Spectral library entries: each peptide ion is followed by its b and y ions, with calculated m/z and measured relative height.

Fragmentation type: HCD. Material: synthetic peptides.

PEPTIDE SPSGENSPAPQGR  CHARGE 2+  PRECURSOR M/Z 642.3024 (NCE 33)
175.12[0.047][y1]  185.09[0.279][b2]  232.14[0.109][y2]  272.12[0.099][b3]  329.15[0.061][b4]  360.20[0.041][y3]  457.25[0.547][y4]  458.19[0.177][b5]  528.29[0.089][y5]  550.26[0.023][y11(2+)]
572.23[0.111][b6]  598.79[0.374][y12(2+)]  625.34[1.000][y6]  659.26[0.130][b7]  712.37[0.368][y7]  826.42[0.440][y8]  955.46[0.104][y9]  1012.48[0.296][y10]  1099.51[0.410][y11]  1109.49[0.021][b12]

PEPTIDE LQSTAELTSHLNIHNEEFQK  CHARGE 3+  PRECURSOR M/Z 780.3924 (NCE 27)
147.11[0.048][y1]  242.15[0.438][b2]  329.18[0.091][b3]  422.24[0.051][y3]  680.33[0.027][y5]  704.85[0.031][y11(2+)]  743.39[0.039][b7]  748.37[0.072][y12(2+)]  794.37[0.058][y6]  798.89[0.125][y13(2+)]
855.43[0.105][y14(2+)]  919.96[0.164][y15(2+)]  931.43[0.068][y7]  955.47[0.192][y16(2+)]  1006.00[0.167][y17(2+)]  1049.51[1.000][y18(2+)]  1158.55[0.035][y9]  1271.64[0.047][y10]

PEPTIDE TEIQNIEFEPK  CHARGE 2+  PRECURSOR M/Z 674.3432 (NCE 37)
147.11[0.103][y1]  231.10[1.000][b2]  244.17[0.923][y2]  344.18[0.065][b3]  373.21[0.057][y3]  472.24[0.017][b4]  502.76[0.002][y8(2+)]  520.28[0.155][y4]  559.30[0.002][y9(2+)]  586.28[0.016][b5]
649.32[0.138][y5]  699.37[0.006][b6]  762.40[0.061][y6]  876.45[0.118][y7]  1004.50[0.055][y8]  1117.59[0.044][y9]  1246.63[0.001][y10]

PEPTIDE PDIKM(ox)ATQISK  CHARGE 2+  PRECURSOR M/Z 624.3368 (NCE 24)
147.11[0.138][y1]  213.09[0.182][b2]  234.14[0.246][y2]  326.17[0.170][b3]  454.27[0.054][b4]  518.30[1.000][y9(2+)]  551.28[0.086][b10(2+)]  575.81[0.160][y10(2+)]  576.34[0.132][y5]  794.41[0.208][y7]
922.50[0.150][y8]  1014.53[0.153][b9]  1035.59[0.056][y9]  1101.56[0.067][b10]

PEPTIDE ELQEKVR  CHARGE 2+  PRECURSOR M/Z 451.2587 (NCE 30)
175.12[0.691][y1]  243.13[0.081][b2]  274.19[0.311][y2]  330.20[0.079][y5(2+)]  386.74[0.430][y6(2+)]  402.28[0.381][y3]  531.32[0.765][y4]  659.38[1.000][y5]  772.47[0.077][y6]

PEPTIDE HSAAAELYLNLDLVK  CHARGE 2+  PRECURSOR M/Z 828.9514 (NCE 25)
147.11[0.380][y1]  225.10[1.000][b2]  246.18[0.208][y2]  296.14[0.233][b3]  359.27[0.288][y3]  367.17[0.383][b4]  438.21[0.265][b5]  474.29[0.155][y4]  567.25[0.293][b6]  592.31[0.158][b11(2+)]
649.82[0.149][b12(2+)]  680.34[0.428][b7]  701.42[0.231][y6]  706.36[0.130][b13(2+)]  814.50[0.241][y7]  843.40[0.352][b8]  956.48[0.289][b9]  977.57[0.461][y8]  1070.53[0.183][b10]  1090.65[0.294][y9]
1183.61[0.135][b11]  1219.69[0.488][y10]  1290.73[0.454][y11]  1298.64[0.287][b12]  1361.77[0.355][y12]  1411.72[0.286][b13]  1432.80[0.867][y13]  1510.79[0.244][b14]  1519.84[0.598][y14]

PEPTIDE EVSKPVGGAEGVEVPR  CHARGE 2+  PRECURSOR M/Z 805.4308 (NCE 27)
175.12[0.009][y1]  229.12[0.050][b2]  272.17[0.067][y2]  316.15[0.057][b3]  371.24[0.063][y3]  444.25[0.060][b4]  500.28[0.023][y4]  541.30[0.012][b5]  583.81[0.115][y12(2+)]  640.37[0.026][b6]
647.86[0.117][y13(2+)]  656.37[0.056][y6]  691.38[0.174][y14(2+)]  697.39[0.008][b7]  718.38[0.008][b15(2+)]  740.91[0.016][y15(2+)]  785.42[0.030][y7]  856.45[0.022][y8]  913.47[0.052][y9]  954.49[0.016][b10]
970.50[0.177][y10]  1069.56[0.052][y11]  1110.58[0.009][b12]  1166.62[1.000][y12]  1239.62[0.025][b13]  1294.71[0.009][y13]  1338.69[0.025][b14]  1381.74[0.022][y14]

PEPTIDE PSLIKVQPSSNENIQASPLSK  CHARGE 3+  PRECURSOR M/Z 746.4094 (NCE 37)
147.11[0.304][y1]  185.09[0.536][b2]  234.14[0.612][y2]  270.18[0.065][b5(2+)]  298.18[0.680][b3]  347.23[0.082][y3]  411.26[0.278][b4]  444.28[1.000][y4]  531.31[0.362][y5]  539.36[0.061][b5]
602.35[0.350][y6]  638.42[0.115][b6]  640.85[0.075][b12(2+)]  730.41[0.297][y7]  766.48[0.269][b7]  843.49[0.138][y8]  957.54[0.069][y9]

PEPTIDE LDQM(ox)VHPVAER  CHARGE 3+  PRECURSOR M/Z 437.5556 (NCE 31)
175.12[0.116][y1]  229.12[0.075][b2]  286.16[0.086][y5(2+)]  304.16[0.018][y2]  354.69[0.121][y6(2+)]  375.20[0.113][y3]  404.23[0.028][y7(2+)]  474.27[0.076][y4]  477.74[0.068][y8(2+)]  504.21[0.010][b4]
541.77[0.036][y9(2+)]  571.32[1.000][y5]  599.29[0.175][y10(2+)]  708.38[0.332][y6]  807.45[0.134][y7]  954.48[0.018][y8]

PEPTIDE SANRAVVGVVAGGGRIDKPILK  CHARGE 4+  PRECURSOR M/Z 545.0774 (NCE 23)
147.11[0.045][y1]  159.08[0.019][b2]  250.63[0.009][b5(2+)]  260.20[0.170][y2]  300.17[0.073][b6(2+)]  349.70[0.044][b7(2+)]  378.21[0.148][b8(2+)]  408.92[0.036][y12(3+)]  427.75[0.349][b9(2+)]  429.22[0.010][b4]
441.94[0.228][y13(3+)]  474.96[0.045][y14(3+)]  477.28[0.236][b10(2+)]  493.97[0.087][y15(3+)]  500.26[0.027][b5]  512.80[0.120][b11(2+)]  541.31[0.103][b12(2+)]  548.85[0.083][y10(2+)]  577.36[0.813][y11(2+)]  598.43[0.012][y5]
599.33[0.206][b6]  612.87[1.000][y12(2+)]  662.41[0.560][y13(2+)]  673.74[0.046][y20(3+)]  698.39[0.105][b7]  711.94[0.080][y14(2+)]  740.45[0.296][y15(2+)]  755.42[0.177][b8]  789.99[0.066][y16(2+)]  854.48[0.239][b9]
953.55[0.013][b10]